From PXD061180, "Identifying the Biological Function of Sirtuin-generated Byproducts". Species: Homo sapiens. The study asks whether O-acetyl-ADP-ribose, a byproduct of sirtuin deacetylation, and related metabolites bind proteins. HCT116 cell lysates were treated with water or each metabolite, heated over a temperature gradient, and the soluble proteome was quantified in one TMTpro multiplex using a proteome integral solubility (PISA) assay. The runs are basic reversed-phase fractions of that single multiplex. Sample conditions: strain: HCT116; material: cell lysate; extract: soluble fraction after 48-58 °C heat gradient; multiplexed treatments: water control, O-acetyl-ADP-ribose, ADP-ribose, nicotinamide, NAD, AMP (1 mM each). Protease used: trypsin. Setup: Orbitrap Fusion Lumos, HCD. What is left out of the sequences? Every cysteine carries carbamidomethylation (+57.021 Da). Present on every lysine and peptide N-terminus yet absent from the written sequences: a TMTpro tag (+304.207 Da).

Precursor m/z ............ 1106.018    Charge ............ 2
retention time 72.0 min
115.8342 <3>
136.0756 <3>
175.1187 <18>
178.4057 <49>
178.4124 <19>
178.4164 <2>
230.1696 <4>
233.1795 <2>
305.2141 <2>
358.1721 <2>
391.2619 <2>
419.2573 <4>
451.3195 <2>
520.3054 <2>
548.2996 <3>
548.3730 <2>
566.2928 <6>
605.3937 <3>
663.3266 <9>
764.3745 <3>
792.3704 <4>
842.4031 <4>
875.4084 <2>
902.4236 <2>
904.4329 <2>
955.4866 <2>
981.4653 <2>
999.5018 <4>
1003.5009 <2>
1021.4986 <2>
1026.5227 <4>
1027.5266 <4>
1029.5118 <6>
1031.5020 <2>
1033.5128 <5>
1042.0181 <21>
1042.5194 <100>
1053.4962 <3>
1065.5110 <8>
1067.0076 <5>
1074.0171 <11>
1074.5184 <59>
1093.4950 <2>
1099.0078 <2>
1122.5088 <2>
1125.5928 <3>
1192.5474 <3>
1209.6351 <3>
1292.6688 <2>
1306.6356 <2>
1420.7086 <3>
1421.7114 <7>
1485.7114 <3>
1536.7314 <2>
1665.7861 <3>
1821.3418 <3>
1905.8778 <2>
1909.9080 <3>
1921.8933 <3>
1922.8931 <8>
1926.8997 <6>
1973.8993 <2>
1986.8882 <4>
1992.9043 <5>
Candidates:
1. NEDEM(+15.99)M(+15.99)VAIFEYIDR 90%
Modified residues: oxidation on M5 and oxidation on M6
Formula: C89[13C]7H148N20[15N]2O33S2
Bonds covered: 11 of 14
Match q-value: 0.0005
Taxon: Homo sapiens
Neutral mass: 2210.021 Da
Residues the ladder does not order: F10-E11, Y12-I13
Fragment annotation:
175.1187,y1
1074.0171,precursor-CH4SO 2+
663.3266,b3
566.2928,y4
792.3704,b4
1027.5266,y8 isotope
1026.5227,y8
419.2573,b1
842.4031,y6
1921.8933,b13
548.2996,b2
764.3745,a4
1125.5928,y9
1192.5474,b8-CH4SO
136.0756,immonium Y
875.4084,b5-CH4SO
955.4866,y7
305.2141,whole tag
391.2619,a1
520.3054,a2